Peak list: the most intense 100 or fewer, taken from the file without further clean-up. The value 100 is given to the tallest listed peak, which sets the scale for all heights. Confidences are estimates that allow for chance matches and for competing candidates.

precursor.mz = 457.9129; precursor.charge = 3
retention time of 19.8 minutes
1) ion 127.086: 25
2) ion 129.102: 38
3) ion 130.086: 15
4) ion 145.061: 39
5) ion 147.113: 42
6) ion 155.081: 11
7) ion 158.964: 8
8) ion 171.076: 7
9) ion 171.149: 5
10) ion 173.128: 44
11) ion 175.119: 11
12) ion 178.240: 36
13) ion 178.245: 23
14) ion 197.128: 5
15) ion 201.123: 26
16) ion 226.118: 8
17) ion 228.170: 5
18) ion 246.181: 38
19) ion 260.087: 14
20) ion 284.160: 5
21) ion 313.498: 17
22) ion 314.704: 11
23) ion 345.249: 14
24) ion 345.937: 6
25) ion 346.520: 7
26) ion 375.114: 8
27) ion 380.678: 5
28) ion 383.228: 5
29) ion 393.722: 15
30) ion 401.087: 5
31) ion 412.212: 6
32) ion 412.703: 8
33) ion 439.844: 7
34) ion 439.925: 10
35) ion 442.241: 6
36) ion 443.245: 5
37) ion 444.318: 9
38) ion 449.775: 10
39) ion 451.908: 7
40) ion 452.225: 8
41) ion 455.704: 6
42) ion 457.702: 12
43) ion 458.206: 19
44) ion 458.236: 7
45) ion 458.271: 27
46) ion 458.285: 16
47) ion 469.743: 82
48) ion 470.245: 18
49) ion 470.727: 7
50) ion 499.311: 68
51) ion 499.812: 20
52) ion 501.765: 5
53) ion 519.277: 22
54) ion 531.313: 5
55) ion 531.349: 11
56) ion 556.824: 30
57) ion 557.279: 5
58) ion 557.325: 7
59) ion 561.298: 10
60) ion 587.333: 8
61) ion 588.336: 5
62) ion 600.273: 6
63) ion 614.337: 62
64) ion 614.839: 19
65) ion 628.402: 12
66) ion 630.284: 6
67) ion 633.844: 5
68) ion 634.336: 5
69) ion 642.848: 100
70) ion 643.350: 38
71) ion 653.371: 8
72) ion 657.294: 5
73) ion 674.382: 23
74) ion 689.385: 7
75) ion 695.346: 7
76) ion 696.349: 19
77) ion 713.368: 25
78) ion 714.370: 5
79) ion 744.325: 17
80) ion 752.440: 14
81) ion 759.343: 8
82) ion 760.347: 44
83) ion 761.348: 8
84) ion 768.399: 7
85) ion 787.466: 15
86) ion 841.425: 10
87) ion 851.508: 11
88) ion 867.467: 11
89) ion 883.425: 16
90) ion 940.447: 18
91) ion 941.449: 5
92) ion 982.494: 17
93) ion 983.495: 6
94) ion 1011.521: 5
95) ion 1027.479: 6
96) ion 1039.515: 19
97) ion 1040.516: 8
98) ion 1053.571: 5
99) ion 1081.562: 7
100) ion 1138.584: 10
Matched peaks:
147.113 → y1
246.181 → y2
345.249 → y3
173.128 → y3^2
444.318 → y4
531.349 → y5
628.402 → y6
314.704 → y6^2
449.775 → y8^2
499.311 → y9^2
556.824 → y10^2
614.337 → y11^2
642.848 → y12^2
145.061 → b2
260.087 → b3
375.114 → b4
630.284 → b6
744.325 → b7
1027.479 → b10
129.102 → y1-H2O
130.086 → y1-NH3
228.170 → y2-H2O
633.844 → y12-H2O^2
634.336 → y12-NH3^2
455.704 → b9-H2O^2
451.908 → p-H2O^3
284.160 → internal PSV
383.228 → internal PSVV
499.812 → y9^2 isotope
557.325 → y10^2 isotope
614.839 → y11^2 isotope
643.350 → y12^2 isotope
Peptide matches:
#1 SGDDVRNPSVVVK (99%)
Molecular formula: C57H98N18O21
Monoisotopic mass: 1370.7154 Da
Precursor mass error: +1.1 ppm
Share of listed intensity explained: 45%
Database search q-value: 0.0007
Organism: Homo sapiens
Precursor neutral mass: 1370.717 Da
Residues whose order the peaks leave open: none

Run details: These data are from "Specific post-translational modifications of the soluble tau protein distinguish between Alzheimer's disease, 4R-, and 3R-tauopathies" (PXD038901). Taxon: Homo sapiens. Experimental condition: material: post mortem brain cortex. Proteolytic enzyme: trypsin. Run on Orbitrap Fusion Lumos, fragmented with HCD.